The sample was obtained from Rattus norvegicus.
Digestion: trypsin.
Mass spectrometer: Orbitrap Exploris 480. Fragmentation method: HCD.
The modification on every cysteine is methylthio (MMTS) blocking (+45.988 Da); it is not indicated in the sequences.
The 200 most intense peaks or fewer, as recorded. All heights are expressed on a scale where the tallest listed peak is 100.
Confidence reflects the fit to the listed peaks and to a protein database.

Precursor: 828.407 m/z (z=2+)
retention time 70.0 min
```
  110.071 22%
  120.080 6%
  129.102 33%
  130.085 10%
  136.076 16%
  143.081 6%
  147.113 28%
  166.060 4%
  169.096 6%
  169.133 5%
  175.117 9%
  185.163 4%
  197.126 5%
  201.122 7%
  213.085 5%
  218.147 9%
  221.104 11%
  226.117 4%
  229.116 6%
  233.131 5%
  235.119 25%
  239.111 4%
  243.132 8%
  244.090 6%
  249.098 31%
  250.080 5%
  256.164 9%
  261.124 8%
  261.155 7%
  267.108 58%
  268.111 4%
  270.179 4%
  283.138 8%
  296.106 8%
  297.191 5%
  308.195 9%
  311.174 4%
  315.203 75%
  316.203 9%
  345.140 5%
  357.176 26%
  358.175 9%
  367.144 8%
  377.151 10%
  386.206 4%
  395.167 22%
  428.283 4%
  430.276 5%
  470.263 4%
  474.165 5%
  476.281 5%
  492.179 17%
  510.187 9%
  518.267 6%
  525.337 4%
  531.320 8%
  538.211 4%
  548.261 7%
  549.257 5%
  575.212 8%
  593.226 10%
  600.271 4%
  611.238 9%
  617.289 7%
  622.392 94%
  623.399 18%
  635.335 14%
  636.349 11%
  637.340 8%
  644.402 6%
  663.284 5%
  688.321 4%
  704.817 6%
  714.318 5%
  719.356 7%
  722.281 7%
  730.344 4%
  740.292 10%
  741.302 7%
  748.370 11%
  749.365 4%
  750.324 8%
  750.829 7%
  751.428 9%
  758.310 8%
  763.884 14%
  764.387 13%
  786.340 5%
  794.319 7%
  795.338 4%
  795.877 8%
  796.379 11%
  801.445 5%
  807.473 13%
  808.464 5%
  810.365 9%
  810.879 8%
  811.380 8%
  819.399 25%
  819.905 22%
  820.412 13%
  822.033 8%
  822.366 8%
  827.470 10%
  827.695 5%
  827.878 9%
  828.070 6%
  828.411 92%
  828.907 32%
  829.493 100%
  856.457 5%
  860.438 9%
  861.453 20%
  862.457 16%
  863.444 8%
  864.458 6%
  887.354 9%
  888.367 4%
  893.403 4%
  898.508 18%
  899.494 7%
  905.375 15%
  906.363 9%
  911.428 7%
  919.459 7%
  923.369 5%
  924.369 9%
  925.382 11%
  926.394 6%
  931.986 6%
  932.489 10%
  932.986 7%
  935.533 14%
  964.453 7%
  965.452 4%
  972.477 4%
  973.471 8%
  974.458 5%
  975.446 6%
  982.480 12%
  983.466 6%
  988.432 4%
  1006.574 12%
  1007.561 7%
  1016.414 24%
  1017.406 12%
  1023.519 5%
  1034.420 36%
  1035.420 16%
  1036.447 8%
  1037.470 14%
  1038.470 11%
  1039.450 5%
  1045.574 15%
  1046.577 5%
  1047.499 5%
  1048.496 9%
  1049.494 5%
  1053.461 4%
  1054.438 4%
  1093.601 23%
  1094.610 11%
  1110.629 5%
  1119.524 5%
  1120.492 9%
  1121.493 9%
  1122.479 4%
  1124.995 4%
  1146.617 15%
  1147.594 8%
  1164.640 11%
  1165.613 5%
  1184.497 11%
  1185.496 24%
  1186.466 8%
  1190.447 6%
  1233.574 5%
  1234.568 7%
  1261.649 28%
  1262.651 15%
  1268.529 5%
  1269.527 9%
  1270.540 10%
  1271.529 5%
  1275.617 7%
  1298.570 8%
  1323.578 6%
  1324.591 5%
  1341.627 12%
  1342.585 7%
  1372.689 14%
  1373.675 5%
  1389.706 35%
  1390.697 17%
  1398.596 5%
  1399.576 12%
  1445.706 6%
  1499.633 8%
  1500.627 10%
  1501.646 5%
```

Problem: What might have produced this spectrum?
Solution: EHQDTFFEPPLPAK (0.99)

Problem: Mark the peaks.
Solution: y1 (147.113), y2 (218.147), y3 (315.203), y4 (428.283), y5 (525.337), y6 (622.392), y7 (751.428), y8 (898.508), y9 (1045.574), y10 (1146.617), y11 (1261.649), y12 (1389.706), y13^2 (763.884), b2 (267.108), b3 (395.167), b4 (510.187), b5 (611.238), b6 (758.310), b7 (905.375), b8 (1034.420), y1-H2O (129.102), y1-NH3 (130.085), y2-NH3 (201.122), y3-H2O (297.191), y12-NH3 (1372.689), b2-H2O (249.098), b3-H2O (377.151), b4-H2O (492.179), b5-H2O (593.226), b6-H2O (740.292), b8-H2O (1016.414), a2 (239.111), prec-H2O^2 (819.399), prec^2 (828.411), internal PA (169.096), internal QD (244.090), internal PPL (308.195), internal QDT (345.140), imm(H) (110.071), imm(F) (120.080), b2 M+1 (268.111), y3 M+1 (316.203), y6 M+1 (623.399), b6-H2O M+1 (741.302), y13^2 M+1 (764.387), prec-H2O^2 M+1 (819.905), prec-H2O^2 M+2 (820.412), prec^2 M+1 (828.907), b8 M+1 (1035.420), y9 M+1 (1046.577), y11 M+1 (1262.651), y12 M+1 (1390.697)

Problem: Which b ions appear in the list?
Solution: b2, b3, b4, b5, b6, b7 and b8.